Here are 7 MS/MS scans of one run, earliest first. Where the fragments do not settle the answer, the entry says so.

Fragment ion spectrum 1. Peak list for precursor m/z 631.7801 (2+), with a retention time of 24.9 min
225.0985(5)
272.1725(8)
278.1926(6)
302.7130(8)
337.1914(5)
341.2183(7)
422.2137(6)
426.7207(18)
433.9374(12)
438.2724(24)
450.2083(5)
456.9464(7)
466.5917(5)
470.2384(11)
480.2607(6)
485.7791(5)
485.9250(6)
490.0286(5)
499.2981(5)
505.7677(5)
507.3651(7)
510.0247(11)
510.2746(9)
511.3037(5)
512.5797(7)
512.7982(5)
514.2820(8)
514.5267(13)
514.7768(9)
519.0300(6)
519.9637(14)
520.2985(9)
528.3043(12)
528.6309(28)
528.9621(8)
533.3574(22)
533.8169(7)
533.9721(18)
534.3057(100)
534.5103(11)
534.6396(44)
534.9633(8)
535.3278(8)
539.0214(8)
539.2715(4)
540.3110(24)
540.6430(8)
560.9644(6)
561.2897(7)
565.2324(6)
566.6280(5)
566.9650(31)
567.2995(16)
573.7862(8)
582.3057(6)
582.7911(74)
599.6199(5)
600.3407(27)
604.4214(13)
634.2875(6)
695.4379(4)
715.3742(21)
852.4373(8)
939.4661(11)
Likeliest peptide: GS(ph)VSHDTVQPR (0.98)
Ions assigned:
225.0985(5) [unknown]
272.1725(8) [y2]
278.1926(6) [unknown]
302.7130(8) [unknown]
337.1914(5) [unknown]
341.2183(7) [unknown]
422.2137(6) [unknown]
426.7207(18) [y7(2+)]
433.9374(12) [unknown]
438.2724(24) [unknown]
450.2083(5) [b5-98]
456.9464(7) [unknown]
466.5917(5) [unknown]
470.2384(11) [y8(2+)]
480.2607(6) [unknown]
485.7791(5) [unknown]
485.9250(6) [unknown]
490.0286(5) [unknown]
499.2981(5) [y4]
505.7677(5) [unknown]
507.3651(7) [unknown]
510.0247(11) [unknown]
510.2746(9) [unknown]
511.3037(5) [unknown]
512.5797(7) [unknown]
512.7982(5) [unknown]
514.2820(8) [unknown]
514.5267(13) [unknown]
514.7768(9) [unknown]
519.0300(6) [unknown]
519.9637(14) [unknown]
520.2985(9) [unknown]
528.3043(12) [unknown]
528.6309(28) [unknown]
528.9621(8) [unknown]
533.3574(22) [unknown]
533.8169(7) [unknown]
533.9721(18) [unknown]
534.3057(100) [unknown]
534.5103(11) [unknown]
534.6396(44) [unknown]
534.9633(8) [unknown]
535.3278(8) [unknown]
539.0214(8) [unknown]
539.2715(4) [unknown]
540.3110(24) [unknown]
540.6430(8) [unknown]
560.9644(6) [unknown]
561.2897(7) [unknown]
565.2324(6) [b6-98]
566.6280(5) [unknown]
566.9650(31) [unknown]
567.2995(16) [unknown]
573.7862(8) [unknown]
582.3057(6) [unknown]
582.7911(74) [p-98(2+)]
599.6199(5) [unknown]
600.3407(27) [y5]
604.4214(13) [unknown]
634.2875(6) [unknown]
695.4379(4) [unknown]
715.3742(21) [y6]
852.4373(8) [y7]
939.4661(11) [y8]

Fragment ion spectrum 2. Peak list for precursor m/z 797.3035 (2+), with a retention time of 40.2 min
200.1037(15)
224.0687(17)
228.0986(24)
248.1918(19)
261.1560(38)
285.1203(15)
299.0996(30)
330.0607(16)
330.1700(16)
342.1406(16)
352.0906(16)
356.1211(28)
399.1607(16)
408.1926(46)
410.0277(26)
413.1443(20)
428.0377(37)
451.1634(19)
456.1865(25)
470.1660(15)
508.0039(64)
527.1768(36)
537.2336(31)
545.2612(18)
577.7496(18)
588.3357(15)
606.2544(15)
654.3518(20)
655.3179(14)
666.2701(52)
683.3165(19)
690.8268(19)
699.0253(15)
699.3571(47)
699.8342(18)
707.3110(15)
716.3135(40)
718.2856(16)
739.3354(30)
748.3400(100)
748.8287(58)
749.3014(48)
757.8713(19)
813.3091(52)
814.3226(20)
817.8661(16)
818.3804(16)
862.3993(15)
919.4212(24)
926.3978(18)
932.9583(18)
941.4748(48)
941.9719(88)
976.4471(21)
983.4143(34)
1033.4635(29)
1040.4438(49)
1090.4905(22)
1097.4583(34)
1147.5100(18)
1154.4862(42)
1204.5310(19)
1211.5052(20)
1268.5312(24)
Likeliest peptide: AS(ph)SGGGGGGLM(ox)EEM(ox)NK (0.70); alternatively ASS(ph)GGGGGGLM(ox)EEM(ox)NK (0.25)
The peaks do not settle the modification site.
Ions assigned (best match):
200.1037(15) [unknown]
224.0687(17) [unknown]
228.0986(24) [b3-98]
248.1918(19) [unknown]
261.1560(38) [y2]
285.1203(15) [b4-98]
299.0996(30) [unknown]
330.0607(16) [unknown]
330.1700(16) [unknown]
342.1406(16) [b5-98]
352.0906(16) [unknown]
356.1211(28) [unknown]
399.1607(16) [b6-98]
408.1926(46) [y3]
410.0277(26) [unknown]
413.1443(20) [unknown]
428.0377(37) [unknown]
451.1634(19) [unknown]
456.1865(25) [b7-98]
470.1660(15) [unknown]
508.0039(64) [unknown]
527.1768(36) [unknown]
537.2336(31) [y4]
545.2612(18) [unknown]
577.7496(18) [y11(2+)]
588.3357(15) [unknown]
606.2544(15) [y12(2+)]
654.3518(20) [unknown]
655.3179(14) [unknown]
666.2701(52) [y5]
683.3165(19) [b10-98]
690.8268(19) [unknown]
699.0253(15) [unknown]
699.3571(47) [unknown]
699.8342(18) [unknown]
707.3110(15) [unknown]
716.3135(40) [unknown]
718.2856(16) [unknown]
739.3354(30) [unknown]
748.3400(100) [unknown]
748.8287(58) [unknown]
749.3014(48) [unknown]
757.8713(19) [unknown]
813.3091(52) [y6]
814.3226(20) [unknown]
817.8661(16) [unknown]
818.3804(16) [unknown]
862.3993(15) [y7-64]
919.4212(24) [y8-64]
926.3978(18) [y7]
932.9583(18) [unknown]
941.4748(48) [unknown]
941.9719(88) [unknown]
976.4471(21) [y9-64]
983.4143(34) [y8]
1033.4635(29) [y10-64]
1040.4438(49) [y9]
1090.4905(22) [y11-64]
1097.4583(34) [y10]
1147.5100(18) [y12-64]
1154.4862(42) [y11]
1204.5310(19) [y13-64]
1211.5052(20) [y12]
1268.5312(24) [y13]

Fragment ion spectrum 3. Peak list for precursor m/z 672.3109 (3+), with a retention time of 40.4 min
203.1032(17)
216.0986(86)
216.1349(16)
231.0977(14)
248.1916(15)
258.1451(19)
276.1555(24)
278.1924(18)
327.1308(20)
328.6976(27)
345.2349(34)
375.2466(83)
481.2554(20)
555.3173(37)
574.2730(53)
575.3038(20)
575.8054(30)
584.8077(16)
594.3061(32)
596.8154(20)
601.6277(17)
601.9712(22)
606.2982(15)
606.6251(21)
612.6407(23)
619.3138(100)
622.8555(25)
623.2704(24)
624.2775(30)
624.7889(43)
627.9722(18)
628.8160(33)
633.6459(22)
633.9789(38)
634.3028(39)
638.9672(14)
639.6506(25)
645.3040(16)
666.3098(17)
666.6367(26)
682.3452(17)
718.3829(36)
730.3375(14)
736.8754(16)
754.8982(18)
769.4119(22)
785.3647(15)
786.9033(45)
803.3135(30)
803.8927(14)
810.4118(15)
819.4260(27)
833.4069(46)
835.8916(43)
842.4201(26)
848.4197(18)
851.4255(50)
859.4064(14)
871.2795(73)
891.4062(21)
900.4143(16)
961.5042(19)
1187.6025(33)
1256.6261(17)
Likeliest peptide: NTETSKS(ph)PEKDVPM(ox)VEK (0.98)
Ions assigned:
203.1032(17) [internal-TE-28]
216.0986(86) [b2]
216.1349(16) [internal-SK]
231.0977(14) [internal-TE]
248.1916(15) [unknown]
258.1451(19) [y2-18]
276.1555(24) [y2]
278.1924(18) [unknown]
327.1308(20) [b3-18]
328.6976(27) [unknown]
345.2349(34) [unknown]
375.2466(83) [unknown]
481.2554(20) [y8(2+)]
555.3173(37) [y5-64]
574.2730(53) [unknown]
575.3038(20) [unknown]
575.8054(30) [unknown]
584.8077(16) [unknown]
594.3061(32) [y10(2+)]
596.8154(20) [unknown]
601.6277(17) [unknown]
601.9712(22) [unknown]
606.2982(15) [unknown]
606.6251(21) [unknown]
612.6407(23) [unknown]
619.3138(100) [y5]
622.8555(25) [unknown]
623.2704(24) [unknown]
624.2775(30) [unknown]
624.7889(43) [unknown]
627.9722(18) [unknown]
628.8160(33) [y11-98(2+)]
633.6459(22) [unknown]
633.9789(38) [unknown]
634.3028(39) [unknown]
638.9672(14) [unknown]
639.6506(25) [p-98(3+)]
645.3040(16) [unknown]
666.3098(17) [p-18(3+)]
666.6367(26) [p-17(3+)]
682.3452(17) [unknown]
718.3829(36) [y6]
730.3375(14) [b7-98]
736.8754(16) [unknown]
754.8982(18) [unknown]
769.4119(22) [y7-64]
785.3647(15) [y13(2+)]
786.9033(45) [y14-98(2+)]
803.3135(30) [unknown]
803.8927(14) [y14-64(2+)]
810.4118(15) [unknown]
819.4260(27) [unknown]
833.4069(46) [y7]
835.8916(43) [y14(2+)]
842.4201(26) [unknown]
848.4197(18) [unknown]
851.4255(50) [y15-98(2+)]
859.4064(14) [unknown]
871.2795(73) [unknown]
891.4062(21) [y15-18(2+)]
900.4143(16) [y15(2+)]
961.5042(19) [y8]
1187.6025(33) [y10]
1256.6261(17) [y11-98]

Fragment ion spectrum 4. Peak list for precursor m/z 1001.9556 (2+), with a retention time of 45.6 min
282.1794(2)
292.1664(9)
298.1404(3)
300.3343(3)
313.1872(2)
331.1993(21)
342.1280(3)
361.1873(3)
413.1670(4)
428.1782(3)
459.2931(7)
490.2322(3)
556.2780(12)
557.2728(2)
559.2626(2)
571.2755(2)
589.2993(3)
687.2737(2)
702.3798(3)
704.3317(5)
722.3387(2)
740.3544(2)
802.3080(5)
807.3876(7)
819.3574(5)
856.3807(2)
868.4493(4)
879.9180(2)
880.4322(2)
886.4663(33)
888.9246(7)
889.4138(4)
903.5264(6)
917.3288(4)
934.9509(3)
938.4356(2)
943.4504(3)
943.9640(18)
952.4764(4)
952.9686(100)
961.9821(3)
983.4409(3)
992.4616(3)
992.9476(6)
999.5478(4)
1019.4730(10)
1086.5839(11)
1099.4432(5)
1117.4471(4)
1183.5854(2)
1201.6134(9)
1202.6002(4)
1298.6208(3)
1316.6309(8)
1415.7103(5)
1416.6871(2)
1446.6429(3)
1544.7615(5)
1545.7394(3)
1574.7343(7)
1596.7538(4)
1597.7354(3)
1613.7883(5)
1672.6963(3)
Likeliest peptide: KYS(ph)EVDDSLPSGGEKPSK (0.99)
Ions assigned:
282.1794(2) [unknown]
292.1664(9) [b2]
298.1404(3) [unknown]
300.3343(3) [unknown]
313.1872(2) [y3-18]
331.1993(21) [y3]
342.1280(3) [unknown]
361.1873(3) [b3-98]
413.1670(4) [unknown]
428.1782(3) [internal-PSGGE]
459.2931(7) [y4]
490.2322(3) [b4-98]
556.2780(12) [internal-PSGGEK]
557.2728(2) [unknown]
559.2626(2) [unknown]
571.2755(2) [unknown]
589.2993(3) [b5-98]
687.2737(2) [b5]
702.3798(3) [y7]
704.3317(5) [b6-98]
722.3387(2) [unknown]
740.3544(2) [unknown]
802.3080(5) [b6]
807.3876(7) [y16-98(2+)]
819.3574(5) [b7-98]
856.3807(2) [y16(2+)]
868.4493(4) [y9-18]
879.9180(2) [b17-98(2+)]
880.4322(2) [unknown]
886.4663(33) [y9]
888.9246(7) [y17-98(2+)]
889.4138(4) [unknown]
903.5264(6) [unknown]
917.3288(4) [b7]
934.9509(3) [unknown]
938.4356(2) [unknown]
943.4504(3) [unknown]
943.9640(18) [unknown]
952.4764(4) [unknown]
952.9686(100) [p-98(2+)]
961.9821(3) [unknown]
983.4409(3) [unknown]
992.4616(3) [unknown]
992.9476(6) [p-18(2+)]
999.5478(4) [y10]
1019.4730(10) [b9-98]
1086.5839(11) [y11]
1099.4432(5) [b9-18]
1117.4471(4) [b9]
1183.5854(2) [y12-18]
1201.6134(9) [y12]
1202.6002(4) [unknown]
1298.6208(3) [y13-18]
1316.6309(8) [y13]
1415.7103(5) [y14]
1416.6871(2) [unknown]
1446.6429(3) [b14-98]
1544.7615(5) [y15]
1545.7394(3) [unknown]
1574.7343(7) [b15-98]
1596.7538(4) [unknown]
1597.7354(3) [unknown]
1613.7883(5) [y16-98]
1672.6963(3) [b15]

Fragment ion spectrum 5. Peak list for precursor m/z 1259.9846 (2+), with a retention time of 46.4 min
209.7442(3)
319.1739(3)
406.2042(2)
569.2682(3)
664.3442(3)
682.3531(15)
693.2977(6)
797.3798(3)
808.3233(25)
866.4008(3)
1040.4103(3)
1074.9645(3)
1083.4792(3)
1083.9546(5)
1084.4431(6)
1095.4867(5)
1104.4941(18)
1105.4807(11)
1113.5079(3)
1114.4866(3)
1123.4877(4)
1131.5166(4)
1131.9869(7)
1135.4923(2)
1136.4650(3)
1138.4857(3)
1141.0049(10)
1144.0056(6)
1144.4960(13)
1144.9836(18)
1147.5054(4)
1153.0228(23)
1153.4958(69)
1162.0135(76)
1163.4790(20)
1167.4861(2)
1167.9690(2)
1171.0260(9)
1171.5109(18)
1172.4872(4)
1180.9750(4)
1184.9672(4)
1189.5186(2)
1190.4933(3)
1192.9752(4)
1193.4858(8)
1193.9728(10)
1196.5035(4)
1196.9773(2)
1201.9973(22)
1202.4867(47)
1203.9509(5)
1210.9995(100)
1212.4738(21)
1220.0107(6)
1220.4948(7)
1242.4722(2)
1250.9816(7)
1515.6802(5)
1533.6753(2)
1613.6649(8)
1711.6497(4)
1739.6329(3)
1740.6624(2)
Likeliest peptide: DGYGGSRDS(ph)YSSSRS(ph)DLYSSGR (0.35); alternatively DGYGGSRDS(ph)YSSS(ph)RSDLYSSGR (0.10); alternatively DGYGGSRDSYS(ph)SSRS(ph)DLYSSGR (0.10); alternatively DGYGGSRDSYSS(ph)SRS(ph)DLYSSGR (0.10)
The peaks do not settle the modification site.
Ions assigned (best match):
209.7442(3) [unknown]
319.1739(3) [y3]
406.2042(2) [y4]
569.2682(3) [y5]
664.3442(3) [y6-18]
682.3531(15) [y6]
693.2977(6) [b7]
797.3798(3) [y7]
808.3233(25) [b8]
866.4008(3) [y8-98]
1040.4103(3) [b10-98]
1074.9645(3) [unknown]
1083.4792(3) [unknown]
1083.9546(5) [unknown]
1084.4431(6) [unknown]
1095.4867(5) [unknown]
1104.4941(18) [unknown]
1105.4807(11) [unknown]
1113.5079(3) [unknown]
1114.4866(3) [unknown]
1123.4877(4) [unknown]
1131.5166(4) [unknown]
1131.9869(7) [unknown]
1135.4923(2) [unknown]
1136.4650(3) [unknown]
1138.4857(3) [unknown]
1141.0049(10) [unknown]
1144.0056(6) [unknown]
1144.4960(13) [unknown]
1144.9836(18) [unknown]
1147.5054(4) [unknown]
1153.0228(23) [unknown]
1153.4958(69) [unknown]
1162.0135(76) [unknown]
1163.4790(20) [unknown]
1167.4861(2) [unknown]
1167.9690(2) [unknown]
1171.0260(9) [unknown]
1171.5109(18) [unknown]
1172.4872(4) [unknown]
1180.9750(4) [unknown]
1184.9672(4) [unknown]
1189.5186(2) [unknown]
1190.4933(3) [y10-17]
1192.9752(4) [unknown]
1193.4858(8) [unknown]
1193.9728(10) [unknown]
1196.5035(4) [unknown]
1196.9773(2) [unknown]
1201.9973(22) [unknown]
1202.4867(47) [unknown]
1203.9509(5) [unknown]
1210.9995(100) [p-98(2+)]
1212.4738(21) [unknown]
1220.0107(6) [unknown]
1220.4948(7) [unknown]
1242.4722(2) [unknown]
1250.9816(7) [p-18(2+)]
1515.6802(5) [unknown]
1533.6753(2) [unknown]
1613.6649(8) [y14-98]
1711.6497(4) [y14]
1739.6329(3) [b16-98]
1740.6624(2) [unknown]

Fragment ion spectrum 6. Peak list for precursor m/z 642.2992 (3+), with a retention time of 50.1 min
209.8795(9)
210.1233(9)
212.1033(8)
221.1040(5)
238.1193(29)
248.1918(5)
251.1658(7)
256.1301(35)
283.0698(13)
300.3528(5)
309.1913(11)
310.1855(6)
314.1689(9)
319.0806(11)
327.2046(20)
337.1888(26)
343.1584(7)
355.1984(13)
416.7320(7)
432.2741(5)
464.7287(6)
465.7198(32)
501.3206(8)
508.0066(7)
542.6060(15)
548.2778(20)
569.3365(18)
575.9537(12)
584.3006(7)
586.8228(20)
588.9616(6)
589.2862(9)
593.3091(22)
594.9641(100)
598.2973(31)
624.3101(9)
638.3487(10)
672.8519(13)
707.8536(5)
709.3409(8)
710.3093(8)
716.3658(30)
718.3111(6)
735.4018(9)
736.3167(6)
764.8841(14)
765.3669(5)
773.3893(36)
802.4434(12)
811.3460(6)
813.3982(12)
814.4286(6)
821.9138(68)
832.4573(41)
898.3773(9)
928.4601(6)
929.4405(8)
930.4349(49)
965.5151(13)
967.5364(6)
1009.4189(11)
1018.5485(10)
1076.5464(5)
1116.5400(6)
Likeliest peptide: TT(ph)PNSGDVQVTEDAVRR (0.65); alternatively T(ph)TPNSGDVQVTEDAVRR (0.25)
The peaks do not settle the modification site.
Ions assigned (best match):
209.8795(9) [unknown]
210.1233(9) [unknown]
212.1033(8) [unknown]
221.1040(5) [unknown]
238.1193(29) [unknown]
248.1918(5) [unknown]
251.1658(7) [y4(2+)]
256.1301(35) [unknown]
283.0698(13) [b2]
300.3528(5) [unknown]
309.1913(11) [unknown]
310.1855(6) [unknown]
314.1689(9) [unknown]
319.0806(11) [unknown]
327.2046(20) [internal-VQV]
337.1888(26) [unknown]
343.1584(7) [unknown]
355.1984(13) [unknown]
416.7320(7) [unknown]
432.2741(5) [unknown]
464.7287(6) [unknown]
465.7198(32) [unknown]
501.3206(8) [y4]
508.0066(7) [unknown]
542.6060(15) [unknown]
548.2778(20) [y15(3+)]
569.3365(18) [unknown]
575.9537(12) [unknown]
584.3006(7) [unknown]
586.8228(20) [y10(2+)]
588.9616(6) [unknown]
589.2862(9) [unknown]
593.3091(22) [unknown]
594.9641(100) [unknown]
598.2973(31) [unknown]
624.3101(9) [unknown]
638.3487(10) [unknown]
672.8519(13) [y12(2+)]
707.8536(5) [y13-17(2+)]
709.3409(8) [unknown]
710.3093(8) [unknown]
716.3658(30) [y13(2+)]
718.3111(6) [unknown]
735.4018(9) [unknown]
736.3167(6) [unknown]
764.8841(14) [y14-17(2+)]
765.3669(5) [unknown]
773.3893(36) [y14(2+)]
802.4434(12) [unknown]
811.3460(6) [unknown]
813.3982(12) [y15-17(2+)]
814.4286(6) [unknown]
821.9138(68) [y15(2+)]
832.4573(41) [unknown]
898.3773(9) [unknown]
928.4601(6) [unknown]
929.4405(8) [unknown]
930.4349(49) [unknown]
965.5151(13) [unknown]
967.5364(6) [unknown]
1009.4189(11) [unknown]
1018.5485(10) [unknown]
1076.5464(5) [unknown]
1116.5400(6) [unknown]

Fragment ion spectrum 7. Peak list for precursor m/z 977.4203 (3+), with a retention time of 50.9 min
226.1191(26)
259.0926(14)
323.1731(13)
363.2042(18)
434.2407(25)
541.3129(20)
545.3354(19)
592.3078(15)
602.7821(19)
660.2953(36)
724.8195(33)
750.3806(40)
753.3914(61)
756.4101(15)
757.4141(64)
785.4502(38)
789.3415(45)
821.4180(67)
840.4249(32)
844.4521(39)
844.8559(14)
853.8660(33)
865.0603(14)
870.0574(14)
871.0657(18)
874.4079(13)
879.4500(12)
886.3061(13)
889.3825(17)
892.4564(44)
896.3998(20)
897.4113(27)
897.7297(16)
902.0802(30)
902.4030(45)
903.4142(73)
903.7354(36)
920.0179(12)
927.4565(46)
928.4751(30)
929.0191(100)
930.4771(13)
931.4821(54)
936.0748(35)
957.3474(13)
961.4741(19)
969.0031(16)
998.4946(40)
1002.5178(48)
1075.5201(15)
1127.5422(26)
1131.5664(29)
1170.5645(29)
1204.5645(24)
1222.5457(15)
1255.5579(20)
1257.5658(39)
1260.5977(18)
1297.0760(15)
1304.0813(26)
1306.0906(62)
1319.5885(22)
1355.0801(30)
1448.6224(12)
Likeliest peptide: GAPPPAAS(ph)ASAAASGGEDEEEASSPDSGHLK (0.40); alternatively GAPPPAASAS(ph)AAASGGEDEEEASSPDSGHLK (0.30); alternatively GAPPPAASASAAAS(ph)GGEDEEEASSPDSGHLK (0.15)
The peaks do not settle the modification site.
Ions assigned (best match):
226.1191(26) [b3]
259.0926(14) [unknown]
323.1731(13) [b4]
363.2042(18) [unknown]
434.2407(25) [unknown]
541.3129(20) [y5]
545.3354(19) [unknown]
592.3078(15) [unknown]
602.7821(19) [unknown]
660.2953(36) [unknown]
724.8195(33) [unknown]
750.3806(40) [unknown]
753.3914(61) [y7]
756.4101(15) [unknown]
757.4141(64) [unknown]
785.4502(38) [unknown]
789.3415(45) [unknown]
821.4180(67) [unknown]
840.4249(32) [y8]
844.4521(39) [unknown]
844.8559(14) [unknown]
853.8660(33) [unknown]
865.0603(14) [unknown]
870.0574(14) [unknown]
871.0657(18) [unknown]
874.4079(13) [unknown]
879.4500(12) [unknown]
886.3061(13) [unknown]
889.3825(17) [unknown]
892.4564(44) [unknown]
896.3998(20) [unknown]
897.4113(27) [unknown]
897.7297(16) [unknown]
902.0802(30) [unknown]
902.4030(45) [unknown]
903.4142(73) [unknown]
903.7354(36) [unknown]
920.0179(12) [unknown]
927.4565(46) [y9]
928.4751(30) [unknown]
929.0191(100) [unknown]
930.4771(13) [unknown]
931.4821(54) [unknown]
936.0748(35) [unknown]
957.3474(13) [unknown]
961.4741(19) [unknown]
969.0031(16) [unknown]
998.4946(40) [y10]
1002.5178(48) [unknown]
1075.5201(15) [unknown]
1127.5422(26) [y11]
1131.5664(29) [unknown]
1170.5645(29) [unknown]
1204.5645(24) [unknown]
1222.5457(15) [unknown]
1255.5579(20) [y27-98(2+)]
1257.5658(39) [unknown]
1260.5977(18) [unknown]
1297.0760(15) [unknown]
1304.0813(26) [y28-98(2+)]
1306.0906(62) [unknown]
1319.5885(22) [unknown]
1355.0801(30) [unknown]
1448.6224(12) [unknown]

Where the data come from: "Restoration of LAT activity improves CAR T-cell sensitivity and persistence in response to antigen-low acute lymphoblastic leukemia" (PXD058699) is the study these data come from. The specimen is from Homo sapiens. SDS/TCEP lysis, SP3 digestion with Lys-C/trypsin, TiO2 then Fe-NTA phosphopeptide enrichment, high-pH C18 fractionation into 12 concatenated fractions; SILAC (light/medium/heavy) analysed on Q Exactive HF-X. Sample details: strain: Jurkat (CD22BBz CAR clone) co-incubated with NALM6; material: cells; time: 15 min co-incubation; extract: phosphopeptides (TiO2 and Fe-NTA enrichment); fraction: high pH fraction 11. Digestion of the proteins employed trypsin. The spectra come from Q Exactive HF-X, and fragmentation was by HCD.